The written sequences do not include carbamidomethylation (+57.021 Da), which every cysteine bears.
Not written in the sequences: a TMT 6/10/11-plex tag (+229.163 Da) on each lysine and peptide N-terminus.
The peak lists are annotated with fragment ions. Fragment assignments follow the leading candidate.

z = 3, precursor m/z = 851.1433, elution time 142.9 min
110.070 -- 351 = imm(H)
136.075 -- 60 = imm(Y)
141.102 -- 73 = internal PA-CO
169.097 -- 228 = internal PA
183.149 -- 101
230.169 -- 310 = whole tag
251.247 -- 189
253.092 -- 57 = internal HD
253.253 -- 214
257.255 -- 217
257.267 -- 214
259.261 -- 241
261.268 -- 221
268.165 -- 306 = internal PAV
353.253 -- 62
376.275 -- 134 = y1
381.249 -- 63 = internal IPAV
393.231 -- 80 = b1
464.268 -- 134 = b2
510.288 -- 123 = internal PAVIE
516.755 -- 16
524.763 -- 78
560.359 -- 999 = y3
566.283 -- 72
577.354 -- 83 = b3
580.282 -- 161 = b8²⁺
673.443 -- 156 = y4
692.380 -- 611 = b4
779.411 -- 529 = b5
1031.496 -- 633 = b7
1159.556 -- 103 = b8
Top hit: YAIDSHDQPIPAVIEIPSK (99%)
Elemental formula: C111[13C]8H189N25[15N]2O34
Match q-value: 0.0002
Taxon: Mytilus galloprovincialis

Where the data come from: The biological material was derived from Mytilus galloprovincialis. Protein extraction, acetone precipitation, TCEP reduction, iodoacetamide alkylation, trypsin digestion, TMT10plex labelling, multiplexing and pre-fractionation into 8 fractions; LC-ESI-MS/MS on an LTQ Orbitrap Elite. Proteins were cut into peptides with trypsin. Measured on LTQ Orbitrap Elite.